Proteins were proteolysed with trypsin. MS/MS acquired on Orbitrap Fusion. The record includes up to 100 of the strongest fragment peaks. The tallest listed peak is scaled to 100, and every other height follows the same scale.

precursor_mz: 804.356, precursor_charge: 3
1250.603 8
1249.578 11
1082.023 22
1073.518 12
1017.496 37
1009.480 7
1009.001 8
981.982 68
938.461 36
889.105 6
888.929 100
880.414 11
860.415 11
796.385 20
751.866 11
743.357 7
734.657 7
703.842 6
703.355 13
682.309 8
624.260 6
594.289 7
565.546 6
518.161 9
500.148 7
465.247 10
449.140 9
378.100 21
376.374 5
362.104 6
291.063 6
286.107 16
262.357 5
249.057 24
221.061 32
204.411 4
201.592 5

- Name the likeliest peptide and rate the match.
  SC[Carboxymethyl]EASVGQGERPSASQGQEGNFK - near certain

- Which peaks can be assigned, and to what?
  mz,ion
221.061,a2
249.057,b2
362.104,internal C[Carboxymethyl]EA
378.100,b3
449.140,b4
465.247,y4
518.161,b5-18
594.289,y5
703.355,y13(2+)
796.385,y15(2+)
860.415,y16(2+)
880.414,y17-17(2+)
888.929,y17(2+)
938.461,y18(2+)
981.982,y19(2+)
1009.001,y20-17(2+)
1017.496,y20(2+)
1073.518,y21-17(2+)
1082.023,y21(2+)
1249.578,y12